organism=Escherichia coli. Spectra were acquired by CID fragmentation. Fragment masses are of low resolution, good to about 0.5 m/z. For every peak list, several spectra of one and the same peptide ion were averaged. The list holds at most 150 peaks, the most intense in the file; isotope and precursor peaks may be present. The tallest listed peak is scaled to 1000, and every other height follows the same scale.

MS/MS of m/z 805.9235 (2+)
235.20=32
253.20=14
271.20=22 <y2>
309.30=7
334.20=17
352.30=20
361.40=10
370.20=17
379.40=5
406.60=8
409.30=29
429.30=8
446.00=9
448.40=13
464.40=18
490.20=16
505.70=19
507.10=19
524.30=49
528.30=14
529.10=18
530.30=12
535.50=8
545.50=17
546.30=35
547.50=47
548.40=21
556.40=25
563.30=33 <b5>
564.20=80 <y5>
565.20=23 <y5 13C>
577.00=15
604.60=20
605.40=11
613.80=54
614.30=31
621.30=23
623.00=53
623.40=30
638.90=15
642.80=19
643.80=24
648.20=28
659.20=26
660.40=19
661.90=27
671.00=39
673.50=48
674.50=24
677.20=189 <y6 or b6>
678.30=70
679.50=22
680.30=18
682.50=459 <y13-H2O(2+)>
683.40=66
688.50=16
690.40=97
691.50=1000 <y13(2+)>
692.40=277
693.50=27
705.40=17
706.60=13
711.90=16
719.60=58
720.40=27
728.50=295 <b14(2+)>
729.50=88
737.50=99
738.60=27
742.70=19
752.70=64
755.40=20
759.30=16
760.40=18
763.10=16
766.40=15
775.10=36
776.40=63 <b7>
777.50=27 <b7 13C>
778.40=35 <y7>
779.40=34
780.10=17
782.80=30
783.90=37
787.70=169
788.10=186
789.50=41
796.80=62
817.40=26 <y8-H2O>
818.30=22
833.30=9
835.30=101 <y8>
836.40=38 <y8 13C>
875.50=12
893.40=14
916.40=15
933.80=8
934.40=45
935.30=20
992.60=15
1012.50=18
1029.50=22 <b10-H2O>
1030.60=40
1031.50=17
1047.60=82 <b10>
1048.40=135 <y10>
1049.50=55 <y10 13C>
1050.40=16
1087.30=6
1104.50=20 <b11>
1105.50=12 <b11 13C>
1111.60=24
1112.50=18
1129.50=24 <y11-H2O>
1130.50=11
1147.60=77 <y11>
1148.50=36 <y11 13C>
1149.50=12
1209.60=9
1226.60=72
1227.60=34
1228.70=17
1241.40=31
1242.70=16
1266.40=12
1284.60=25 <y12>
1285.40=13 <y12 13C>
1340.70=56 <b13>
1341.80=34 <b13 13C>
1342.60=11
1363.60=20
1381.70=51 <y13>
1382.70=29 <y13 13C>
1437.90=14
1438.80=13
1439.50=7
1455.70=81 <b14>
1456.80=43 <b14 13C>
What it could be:
  TKPHVNVGTIGHVDH - high, 99%
Modifications: none
Elemental formula: C70H111N23O21
Monoisotopic mass: 1609.8325 Da
Intensity explained: 49%
Order taken from the database: T1-K2, N6-V7, T9-I10, H12-V13